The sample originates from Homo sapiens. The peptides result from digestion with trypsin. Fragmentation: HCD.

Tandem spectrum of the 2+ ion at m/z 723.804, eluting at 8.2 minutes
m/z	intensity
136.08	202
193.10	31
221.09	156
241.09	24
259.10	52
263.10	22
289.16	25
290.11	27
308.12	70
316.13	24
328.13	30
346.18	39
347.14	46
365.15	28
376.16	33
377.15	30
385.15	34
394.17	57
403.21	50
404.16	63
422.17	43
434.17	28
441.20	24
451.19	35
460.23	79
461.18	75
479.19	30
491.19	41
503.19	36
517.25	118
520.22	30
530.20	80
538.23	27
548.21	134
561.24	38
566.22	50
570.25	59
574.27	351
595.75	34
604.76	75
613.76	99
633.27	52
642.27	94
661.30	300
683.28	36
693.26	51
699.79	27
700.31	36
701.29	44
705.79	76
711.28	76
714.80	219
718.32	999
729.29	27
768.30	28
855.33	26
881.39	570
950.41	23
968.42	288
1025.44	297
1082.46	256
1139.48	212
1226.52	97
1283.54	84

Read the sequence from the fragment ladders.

The neutral mass of the precursor (m/z 723.804, 2+) is 1445.593 Da.

y series, read from the C-terminus, starting from water plus a proton (19.018):
y 289.16: +270.14 = a gap that may be N + R (this step gives no order)
y 346.18: +57.02 = G
y 403.21: +57.03 = G
y 460.23: +57.02 = G
y 517.25: +57.02 = G
y 574.27: +57.02 = G
y 661.30: +87.03 = S
y 718.32: +57.02 = G
y 881.39: +163.07 = Y
y 968.42: +87.03 = S
y 1025.44: +57.02 = G
y 1082.46: +57.02 = G
y 1139.48: +57.02 = G
y 1226.52: +87.04 = S
y 1283.54: +57.02 = G
Last y ion to whole peptide (MH+): 163.06 = Y

Here is the b series, read from the N-terminus and starting from a proton (1.007):
b2 221.09: +220.08 = a gap that may be G + Y (this step gives no order)
b3 308.12: +87.03 = S
b4 365.15: +57.03 = G
b5 422.17: +57.02 = G
b6 479.19: +57.02 = G
b7 566.22: +87.03 = S
b8 729.29: +163.07 = Y

Together the steps give YGSGGGSYGSGGGGG<270.14>, with each open stretch written as its mass.

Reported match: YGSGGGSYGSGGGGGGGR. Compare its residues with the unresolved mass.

GGR weighs 270.144, for the gap of 270.14.
Whole peptide: calculated 1445.592 Da, measured 1445.593.

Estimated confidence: 0.99
Peak annotations:
136.08  imm Y
193.10  a2
221.09  b2
259.10  internal GSGG
289.16  y3
290.11  b3-H2O
308.12  b3
346.18  y4
347.14  b4-H2O
365.15  b4
394.17  a5
403.21  y5
404.16  b5-H2O
422.17  b5
441.20  y11 2+
451.19  a6
460.23  y6
461.18  b6-H2O
479.19  b6
517.25  y7
538.23  a7
548.21  b7-H2O
561.24  y15-H2O 2+
566.22  b7
570.25  y15 2+
574.27  y8
604.76  y16-H2O 2+
613.76  y16 2+
633.27  y17-H2O 2+
642.27  y17 2+
661.30  y9
700.31  y10-H2O
701.29  y10-NH3
711.28  b8-H2O
714.80  parent-H2O 2+
718.32  y10
729.29  b8
768.30  b9-H2O
855.33  b10-H2O
881.39  y11
950.41  y12-H2O
968.42  y12
1025.44  y13
1082.46  y14
1139.48  y15
1226.52  y16
1283.54  y17